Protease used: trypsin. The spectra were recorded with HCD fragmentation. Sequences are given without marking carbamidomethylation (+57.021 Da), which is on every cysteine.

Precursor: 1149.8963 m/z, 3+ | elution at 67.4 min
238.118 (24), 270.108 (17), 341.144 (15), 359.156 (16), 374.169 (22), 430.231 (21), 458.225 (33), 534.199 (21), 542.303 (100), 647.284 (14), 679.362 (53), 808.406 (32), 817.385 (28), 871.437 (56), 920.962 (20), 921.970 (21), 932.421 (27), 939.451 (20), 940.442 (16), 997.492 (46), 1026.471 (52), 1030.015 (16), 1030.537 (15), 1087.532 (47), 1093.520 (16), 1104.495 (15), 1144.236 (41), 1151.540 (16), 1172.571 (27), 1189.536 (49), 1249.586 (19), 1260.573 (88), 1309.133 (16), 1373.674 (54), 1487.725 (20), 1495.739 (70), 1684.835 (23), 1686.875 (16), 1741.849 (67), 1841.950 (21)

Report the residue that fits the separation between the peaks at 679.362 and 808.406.
The distance between the peaks is 129.044, which fits the residue mass of glutamate (E), 129.043.

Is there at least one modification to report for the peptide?
Yes. Modification(s): acetylation on K11.

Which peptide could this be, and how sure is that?
AVEGTPFECLK(ac)DAFVGPTLIAYSMEHPGAAAR (probable, 90%)

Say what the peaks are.
542.303 → y6+
1260.573 → y12+
1495.739 → y27++
1741.849 → y17+
871.437 → y17++
1373.674 → y13+
679.362 → y7+
1026.471 → y10+
1189.536 → y11+
1087.532 → y21++
1144.236 → prec-NH3+++
458.225 → b5+
808.406 → y8+
817.385 → PFECLK(ac) internal
1172.571 → y22++
1684.835 → y16+
374.169 → PFE internal
534.199 → PFEC internal
430.231 → a5+
920.962 → y18++
939.451 → y9+
1309.133 → y24++
1030.015 → y20++
1104.495 → b10+
647.284 → PFECL internal

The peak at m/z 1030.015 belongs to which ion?
The peak at m/z 1030.015 comes from y20++, that is, the last 20 residues (AFVGPTLIAYSMEHPGAAAR), charge 2+.